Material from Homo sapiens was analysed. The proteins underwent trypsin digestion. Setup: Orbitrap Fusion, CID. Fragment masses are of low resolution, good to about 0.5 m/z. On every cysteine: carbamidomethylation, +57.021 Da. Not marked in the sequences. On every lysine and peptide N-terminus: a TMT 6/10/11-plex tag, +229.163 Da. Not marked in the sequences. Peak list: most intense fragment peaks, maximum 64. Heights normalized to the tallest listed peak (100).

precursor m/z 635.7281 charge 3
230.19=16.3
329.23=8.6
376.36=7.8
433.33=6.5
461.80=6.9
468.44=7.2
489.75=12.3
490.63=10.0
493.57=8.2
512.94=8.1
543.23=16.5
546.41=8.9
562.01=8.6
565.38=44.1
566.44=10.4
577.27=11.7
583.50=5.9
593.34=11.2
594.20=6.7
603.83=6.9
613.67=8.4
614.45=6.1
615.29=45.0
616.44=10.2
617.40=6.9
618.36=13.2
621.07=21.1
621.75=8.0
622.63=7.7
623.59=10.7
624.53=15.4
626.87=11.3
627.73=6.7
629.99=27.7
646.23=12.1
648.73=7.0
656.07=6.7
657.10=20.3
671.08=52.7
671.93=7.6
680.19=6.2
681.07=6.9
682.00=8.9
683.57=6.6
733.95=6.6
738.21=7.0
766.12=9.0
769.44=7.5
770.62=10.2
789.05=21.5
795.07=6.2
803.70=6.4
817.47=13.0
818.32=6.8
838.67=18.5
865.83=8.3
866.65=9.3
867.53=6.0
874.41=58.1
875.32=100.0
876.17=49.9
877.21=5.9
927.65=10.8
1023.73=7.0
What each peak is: 468.44 -> y4; 565.38 -> y5 +P; 461.80 -> y6^2+ +K; 1023.73 -> y7 +T; 646.23 -> y10^2+ +PGL; 615.29 -> b4; 769.44 -> b6 +PG; 671.08 -> b9^2+ +LTK; 817.47 -> b12^2+ +PPV; 629.99 -> prec-18^3+; 566.44 -> y5 isotope; 616.44 -> b4 isotope
Proposed peptide: GTLNPGLTKPPVPR
Confidence: 99%
Monoisotopic mass: 1904.1613 Da | Intensity explained: 26% | Bonds covered: 7 of 13 | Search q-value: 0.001 | Protein: Mastermind-like protein 1 (MAML1, Q92585) | Residues: 814-827 | Residues whose order the peaks leave open: G1-N4, P5-G6, P11-V12, P13-R14